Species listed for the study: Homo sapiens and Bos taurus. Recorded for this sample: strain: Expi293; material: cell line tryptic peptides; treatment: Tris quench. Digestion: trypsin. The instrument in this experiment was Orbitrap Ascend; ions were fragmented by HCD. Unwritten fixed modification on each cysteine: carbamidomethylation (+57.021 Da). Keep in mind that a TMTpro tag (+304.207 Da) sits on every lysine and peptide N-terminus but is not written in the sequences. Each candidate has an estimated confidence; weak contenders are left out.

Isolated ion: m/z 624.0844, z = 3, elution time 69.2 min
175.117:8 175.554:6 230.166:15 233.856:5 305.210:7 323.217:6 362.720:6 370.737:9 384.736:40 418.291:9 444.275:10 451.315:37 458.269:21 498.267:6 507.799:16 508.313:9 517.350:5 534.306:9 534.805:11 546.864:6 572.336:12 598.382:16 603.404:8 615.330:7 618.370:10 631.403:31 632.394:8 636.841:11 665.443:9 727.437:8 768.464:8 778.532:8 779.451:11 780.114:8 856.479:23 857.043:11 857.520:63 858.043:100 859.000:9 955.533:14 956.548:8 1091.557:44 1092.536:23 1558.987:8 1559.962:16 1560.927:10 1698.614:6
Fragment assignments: 305.210 is intact tag | 418.291 is b1 | 451.315 is y1 | 546.864 is b4++ | 603.404 is b5++ | 665.443 is y3 | 778.532 is y4
Proposed peptides:
  LKEILTLK (likely, 75%)
  LKEILTIK (unlikely, 15%)
Observed mass: 1869.231 Da